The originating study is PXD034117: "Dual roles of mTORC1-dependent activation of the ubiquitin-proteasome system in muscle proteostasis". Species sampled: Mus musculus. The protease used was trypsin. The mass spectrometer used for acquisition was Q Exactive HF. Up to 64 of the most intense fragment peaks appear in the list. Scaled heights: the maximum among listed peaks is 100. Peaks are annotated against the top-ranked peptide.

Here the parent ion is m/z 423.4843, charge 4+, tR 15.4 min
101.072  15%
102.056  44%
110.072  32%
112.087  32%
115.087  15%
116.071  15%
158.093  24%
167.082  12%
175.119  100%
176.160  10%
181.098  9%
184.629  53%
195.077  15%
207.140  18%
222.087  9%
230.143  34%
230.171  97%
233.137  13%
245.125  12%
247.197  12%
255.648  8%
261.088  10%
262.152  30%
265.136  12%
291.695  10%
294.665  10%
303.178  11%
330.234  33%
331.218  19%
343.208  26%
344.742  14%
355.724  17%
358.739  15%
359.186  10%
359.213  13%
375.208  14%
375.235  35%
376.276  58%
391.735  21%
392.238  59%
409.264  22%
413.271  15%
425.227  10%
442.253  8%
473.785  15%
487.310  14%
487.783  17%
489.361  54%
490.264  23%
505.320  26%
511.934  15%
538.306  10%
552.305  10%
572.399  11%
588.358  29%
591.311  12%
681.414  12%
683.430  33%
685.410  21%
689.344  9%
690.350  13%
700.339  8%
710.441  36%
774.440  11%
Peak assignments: 175.119 = y(1) +R | 331.218 = y(2) +R | 230.143 = y(3)^2 +Q | 294.665 = y(4)^2 +E | 359.186 = y(5)^2 +E | 359.213 = b(1) +[TMT6plex]-E | 358.739 = b(2)^2 +K[TMT6plex] | 487.783 = b(4)^2 +EE | 552.305 = b(5)^2 +E | 158.093 = y(1)-NH3 | 442.253 = y(3)-NH3 | 700.339 = y(5)-NH3 | 101.072 = imm(Q) | 102.056 = imm(E) | 112.087 = imm(R-NH3) | 230.171 = tag ion
Peptide candidates: {"[TMT6plex]-EK[TMT6plex]EEEEQRR": 0.99}
Modifications: a TMT 6/10/11-plex tag on the N-terminus and a TMT 6/10/11-plex tag on K2 | Formula: C64[13C]8H121N19[15N]2O25 | Calculated mass: 1689.9052 Da | Share of listed intensity explained: 32% | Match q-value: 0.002 | Organism: Mus musculus | Observed mass: 1689.908 Da | Order not fixed by the main ion series: none